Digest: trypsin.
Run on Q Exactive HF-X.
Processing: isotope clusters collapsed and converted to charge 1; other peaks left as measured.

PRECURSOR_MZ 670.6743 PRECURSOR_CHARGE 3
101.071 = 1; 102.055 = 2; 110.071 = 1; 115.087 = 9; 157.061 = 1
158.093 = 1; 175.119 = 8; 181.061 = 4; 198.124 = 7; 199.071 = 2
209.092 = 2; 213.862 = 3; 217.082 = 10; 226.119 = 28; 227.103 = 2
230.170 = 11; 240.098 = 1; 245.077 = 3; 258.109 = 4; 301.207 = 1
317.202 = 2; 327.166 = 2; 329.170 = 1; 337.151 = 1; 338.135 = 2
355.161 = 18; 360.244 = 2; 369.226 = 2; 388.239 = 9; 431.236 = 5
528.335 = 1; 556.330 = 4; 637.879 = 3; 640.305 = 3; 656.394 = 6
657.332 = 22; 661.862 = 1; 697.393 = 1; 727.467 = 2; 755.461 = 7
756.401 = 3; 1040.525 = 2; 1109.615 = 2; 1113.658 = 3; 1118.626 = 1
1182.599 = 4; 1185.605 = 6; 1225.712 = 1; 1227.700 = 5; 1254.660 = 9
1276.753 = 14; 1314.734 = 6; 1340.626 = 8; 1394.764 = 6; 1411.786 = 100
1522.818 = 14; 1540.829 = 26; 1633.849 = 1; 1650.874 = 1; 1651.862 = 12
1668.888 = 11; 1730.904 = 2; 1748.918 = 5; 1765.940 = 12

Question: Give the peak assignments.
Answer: 175.119 (y1) | 431.236 (y3) | 657.332 (y5) | 329.170 (y5^2) | 756.401 (y6) | 1113.658 (y7) | 1227.700 (y8) | 1314.734 (y9) | 1411.786 (y10) | 1540.829 (y11) | 1668.888 (y12) | 1765.940 (y13) | 245.077 (b2) | 158.093 (y1-NH3) | 640.305 (y5-NH3) | 1394.764 (y10-NH3) | 697.393 (y10-H2O^2) | 1522.818 (y11-H2O) | 1650.874 (y12-H2O) | 1651.862 (y12-NH3) | 1748.918 (y13-NH3) | 217.082 (a2) | 198.124 (internal-PQ-CO) | 209.092 (internal-EP-H2O) | 226.119 (internal-PQ) | 227.103 (internal-EP) | 240.098 (internal-QE-H2O) | 258.109 (internal-QE) | 337.151 (internal-EPQ-H2O) | 355.161 (internal-EPQ) | 656.394 (internal-PSNK(tmt)) | 755.461 (internal-PSNK(tmt)V) | 101.071 (Q immonium) | 102.055 (E immonium) | 230.170 (whole tag)

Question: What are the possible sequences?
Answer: DEPQEPSNK(tmt)VPEQQR, 99%

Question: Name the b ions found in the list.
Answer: b2.

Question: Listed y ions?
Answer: y1, y3, y5, y6, y7, y8, y9, y10, y11, y12 and y13.

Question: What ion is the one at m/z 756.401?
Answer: That peak, m/z 756.401, is y6: the last 6 residues (VPEQQR), charge 1+.